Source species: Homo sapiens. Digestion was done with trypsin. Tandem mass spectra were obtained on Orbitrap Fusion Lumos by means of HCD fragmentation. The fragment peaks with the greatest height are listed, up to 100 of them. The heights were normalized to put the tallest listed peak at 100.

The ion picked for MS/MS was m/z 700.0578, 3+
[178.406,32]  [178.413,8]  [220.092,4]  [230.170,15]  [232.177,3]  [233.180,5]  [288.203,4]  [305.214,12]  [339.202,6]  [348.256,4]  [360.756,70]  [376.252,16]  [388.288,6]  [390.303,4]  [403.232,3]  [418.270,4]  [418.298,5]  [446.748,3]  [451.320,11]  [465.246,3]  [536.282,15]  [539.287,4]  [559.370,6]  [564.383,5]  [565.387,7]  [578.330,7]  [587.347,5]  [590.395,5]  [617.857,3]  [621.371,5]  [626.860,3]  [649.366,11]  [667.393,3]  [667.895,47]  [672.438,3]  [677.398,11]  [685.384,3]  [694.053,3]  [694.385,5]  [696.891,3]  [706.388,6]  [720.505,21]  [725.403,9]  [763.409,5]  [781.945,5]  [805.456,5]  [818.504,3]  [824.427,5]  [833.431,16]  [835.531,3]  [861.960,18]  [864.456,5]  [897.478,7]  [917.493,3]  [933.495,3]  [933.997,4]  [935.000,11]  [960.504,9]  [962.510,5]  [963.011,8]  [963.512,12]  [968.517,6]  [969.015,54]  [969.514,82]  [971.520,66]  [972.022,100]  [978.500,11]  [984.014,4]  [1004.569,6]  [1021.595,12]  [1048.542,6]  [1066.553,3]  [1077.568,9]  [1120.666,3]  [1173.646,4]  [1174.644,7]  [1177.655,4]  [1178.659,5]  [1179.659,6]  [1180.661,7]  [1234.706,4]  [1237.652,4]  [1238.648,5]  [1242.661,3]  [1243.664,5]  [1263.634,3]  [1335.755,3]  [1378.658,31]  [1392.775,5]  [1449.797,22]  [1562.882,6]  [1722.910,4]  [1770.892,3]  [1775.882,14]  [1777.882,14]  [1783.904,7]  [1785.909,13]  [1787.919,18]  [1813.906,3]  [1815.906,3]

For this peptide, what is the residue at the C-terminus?
K (lysine).

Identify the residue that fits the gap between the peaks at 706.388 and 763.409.
The separation is 57.021, consistent with glycine (G) at residue mass 57.021.

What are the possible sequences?
[TMTpro]-AC[Carbamidomethyl]IGGTNVGEDIRK[TMTpro]
Conf.: 0.99

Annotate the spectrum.
305.214 is whole tag | 348.256 is a1 | 360.756 is y3^2+ | 376.252 is b1 | 418.270 is y4^2+ | 451.320 is y1 | 536.282 is b2 | 590.395 is y2-NH3 | 617.857 is y8^2+ | 621.371 is a3 | 649.366 is b3 | 694.053 is precursor-H2O^3+ | 694.385 is precursor-NH3^3+ | 696.891 is y10^2+ | 706.388 is b4 | 720.505 is y3 | 725.403 is y11^2+ | 763.409 is b5 | 781.945 is y12^2+ | 818.504 is y4-NH3 | 824.427 is b13^2+ | 835.531 is y4 | 861.960 is y13^2+ | 864.456 is b6 | 978.500 is b7 | 1004.569 is y6-NH3 | 1021.595 is y6 | 1077.568 is b8 | 1120.666 is y7 | 1234.706 is y8 | 1263.634 is b10 | 1335.755 is y9 | 1378.658 is b11 | 1392.775 is y10 | 1449.797 is y11 | 1562.882 is y12 | 1722.910 is y13

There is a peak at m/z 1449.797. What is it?
The signal at m/z 1449.797 is annotated y11: the last 11 residues (GGTNVGEDIRK), charge 1+.